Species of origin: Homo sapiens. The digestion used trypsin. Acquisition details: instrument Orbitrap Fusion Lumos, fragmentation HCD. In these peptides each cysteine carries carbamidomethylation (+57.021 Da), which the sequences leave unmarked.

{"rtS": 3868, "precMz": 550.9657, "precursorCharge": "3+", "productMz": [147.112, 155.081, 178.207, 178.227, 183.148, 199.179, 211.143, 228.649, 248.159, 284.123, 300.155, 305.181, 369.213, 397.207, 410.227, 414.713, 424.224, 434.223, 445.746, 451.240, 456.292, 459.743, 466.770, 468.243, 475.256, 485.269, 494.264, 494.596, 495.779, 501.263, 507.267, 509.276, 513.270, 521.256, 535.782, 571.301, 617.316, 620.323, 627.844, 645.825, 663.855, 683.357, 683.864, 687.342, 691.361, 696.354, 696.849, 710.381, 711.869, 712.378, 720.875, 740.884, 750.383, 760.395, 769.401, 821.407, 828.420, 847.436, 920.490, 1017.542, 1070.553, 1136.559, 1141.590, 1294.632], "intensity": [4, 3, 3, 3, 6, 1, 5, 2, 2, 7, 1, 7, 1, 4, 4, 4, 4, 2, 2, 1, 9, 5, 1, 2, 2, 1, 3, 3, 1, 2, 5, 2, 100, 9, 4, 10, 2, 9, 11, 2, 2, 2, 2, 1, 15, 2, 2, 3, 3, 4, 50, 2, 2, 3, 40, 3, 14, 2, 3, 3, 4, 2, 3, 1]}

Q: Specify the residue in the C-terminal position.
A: Lysine, i.e. K.

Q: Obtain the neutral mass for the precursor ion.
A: By the relation M = (m/z − 1.00728) × 3, M is 1649.875 Da.

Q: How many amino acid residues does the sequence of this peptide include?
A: 15 residues long.

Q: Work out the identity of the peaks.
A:
147.112	y1 +K
248.159	y2 +T
305.181	y3 +G
434.223	y4 +E
521.256	y5 +S
620.323	y6 +V
691.361	y7 +A
828.420	y8 +H
414.713	y8++
1070.553	y9 +K(gg)
535.782	y9++
1141.590	y10 +A
571.301	y10++
627.844	y11++ +L
720.875	y13++ +GE
769.401	y14++ +P
513.270	y14+++
211.143	b2 +LP
397.207	b4 +GE
683.357	y12-H2O++
711.869	y13-H2O++
760.395	y14-H2O++
183.148	a2
369.213	a4
155.081	int PG
284.123	int PGE
300.155	int GEL
451.240	int AK(gg)H
468.243	int PGELA
710.381	int PGELAK(gg)
683.864	y12-H2O++ M+1

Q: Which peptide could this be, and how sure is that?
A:
#1 LPGELAK(gg)HAVSEGTK (very strong)